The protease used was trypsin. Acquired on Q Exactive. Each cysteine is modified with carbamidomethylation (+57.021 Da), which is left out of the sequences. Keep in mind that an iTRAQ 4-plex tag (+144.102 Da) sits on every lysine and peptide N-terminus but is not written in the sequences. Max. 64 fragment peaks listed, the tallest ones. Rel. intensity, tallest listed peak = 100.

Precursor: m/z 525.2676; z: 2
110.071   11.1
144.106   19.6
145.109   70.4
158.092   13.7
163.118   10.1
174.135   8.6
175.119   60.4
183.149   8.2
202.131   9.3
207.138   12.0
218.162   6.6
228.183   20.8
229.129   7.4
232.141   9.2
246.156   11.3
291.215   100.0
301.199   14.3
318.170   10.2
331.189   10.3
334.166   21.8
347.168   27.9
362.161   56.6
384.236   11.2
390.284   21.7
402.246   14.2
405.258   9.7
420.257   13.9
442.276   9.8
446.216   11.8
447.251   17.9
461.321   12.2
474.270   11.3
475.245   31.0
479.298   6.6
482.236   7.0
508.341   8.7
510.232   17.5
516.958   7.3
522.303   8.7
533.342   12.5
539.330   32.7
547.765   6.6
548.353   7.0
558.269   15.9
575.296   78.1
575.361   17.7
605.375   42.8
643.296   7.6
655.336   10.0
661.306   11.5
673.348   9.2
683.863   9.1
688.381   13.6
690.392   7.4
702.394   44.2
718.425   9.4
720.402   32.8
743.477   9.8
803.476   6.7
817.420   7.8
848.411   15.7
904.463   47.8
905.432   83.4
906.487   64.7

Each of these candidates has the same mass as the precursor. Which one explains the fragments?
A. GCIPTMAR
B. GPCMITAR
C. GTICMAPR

A

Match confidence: 0.90
Peak identities: 175.119 y1; 246.156 y2; 575.296 y5; 688.381 y6; 848.411 y7; 202.131 b1; 362.161 b2; 475.245 b3; 673.348 b5; 158.092 y1-17; 229.129 y2-17; 558.269 y5-17; 655.336 b5-18; 174.135 a1; 334.166 a2; 447.251 a3; 145.109 tag ion